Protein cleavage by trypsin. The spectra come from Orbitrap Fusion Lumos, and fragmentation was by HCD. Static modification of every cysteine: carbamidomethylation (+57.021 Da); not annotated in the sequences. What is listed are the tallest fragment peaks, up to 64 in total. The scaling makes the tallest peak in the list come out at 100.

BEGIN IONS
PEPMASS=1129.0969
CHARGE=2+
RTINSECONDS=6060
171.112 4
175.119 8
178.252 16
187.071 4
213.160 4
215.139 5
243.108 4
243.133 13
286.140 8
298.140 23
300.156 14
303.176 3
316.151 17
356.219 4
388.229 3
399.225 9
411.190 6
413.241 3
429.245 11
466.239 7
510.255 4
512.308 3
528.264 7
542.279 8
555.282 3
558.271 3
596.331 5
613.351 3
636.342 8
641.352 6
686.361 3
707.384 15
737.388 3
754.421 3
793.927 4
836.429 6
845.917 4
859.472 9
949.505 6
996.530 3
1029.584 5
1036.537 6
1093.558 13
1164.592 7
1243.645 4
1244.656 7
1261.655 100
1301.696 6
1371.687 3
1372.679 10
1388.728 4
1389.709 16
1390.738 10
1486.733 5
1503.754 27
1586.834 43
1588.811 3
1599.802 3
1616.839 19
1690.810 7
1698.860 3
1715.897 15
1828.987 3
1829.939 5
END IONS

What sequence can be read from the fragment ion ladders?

Charge 2+ and m/z 1129.0969 put the neutral mass of the precursor at 2256.179 Da.

y ladder as read from the C-terminus, with water plus a proton (19.018) as the base:
y1 175.119: +156.101 = R
y2 303.176: +128.057 = Q
y3 466.239: +163.063 = Y
y5 636.342: +170.103 = a gap that fits A + V, or G + L/I (order open)
y6 707.384: +71.042 = A
y7 836.429: +129.045 = E
y8 949.505: +113.076 = L/I
y9 1036.537: +87.032 = S
y10 1093.558: +57.021 = G
y11 1164.592: +71.034 = A
y12 1261.655: +97.063 = P
y13 1389.709: +128.054 = Q
y14 1503.754: +114.045 = N
y15 1616.839: +113.085 = L/I
y16 1715.897: +99.058 = V
From the end of the y ladder to the whole peptide (MH+): 541.29 = an unresolved gap

The b series goes from the N-terminus, and its starting value is a proton (1.007):
b2 243.133: +242.126 = a gap that fits E + L/I, or K + N (order open)
b3 356.219: +113.086 = L/I
b4 413.241: +57.022 = G
b5 542.279: +129.038 = E
b6 641.352: +99.073 = V
b7 754.421: +113.069 = L/I
b9 996.530: +242.109 = a gap that fits E + L/I, or N + Q (order open)

Together the steps give [gap 242.126]LGEVLNQPAGSLEA[gap 170.103]YQR, with each open stretch written as its mass. Any L could be I.

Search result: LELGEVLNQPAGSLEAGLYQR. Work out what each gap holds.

Gap 242.126 -> LE (242.127)
Gap 170.103 -> GL (170.106)
Its calculated mass is 2256.175 Da, and the precursor gives 2256.179.

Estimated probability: 99%
Identified fragments: 171.112 [int LG]; 175.119 [y1+]; 187.071 [int GE]; 213.160 [int VL]; 215.139 [a2+]; 243.108 [int NQ]; 243.133 [b2+]; 286.140 [int GEV]; 300.156 [int ELG]; 303.176 [y2+]; 356.219 [b3+]; 399.225 [int LGEV]; 413.241 [b4+]; 466.239 [y3+]; 542.279 [b5+]; 613.351 [a6+]; 636.342 [y5+]; 641.352 [b6+]; 686.361 [y13-H2O++]; 707.384 [y6+]; 754.421 [b7+]; 836.429 [y7+]; 949.505 [y8+]; 996.530 [b9+]; 1036.537 [y9+]; 1093.558 [y10+]; 1164.592 [y11+]; 1243.645 [y12-H2O+]; 1261.655 [y12+]; 1371.687 [y13-H2O+]; 1372.679 [y13-NH3+]; 1389.709 [y13+]; 1486.733 [y14-NH3+]; 1503.754 [y14+]; 1599.802 [y15-NH3+]; 1616.839 [y15+]; 1698.860 [y16-NH3+]; 1715.897 [y16+]
Probable second peptide in the scan: DTVIIEPTSGNTGIGLAMVAAAR [z=2] - 316.151 [b3+]; 388.229 [y4+]; 1029.584 [y11+]; 1301.696 [y14+]; 1388.728 [y15+]; 1586.834 [y17+]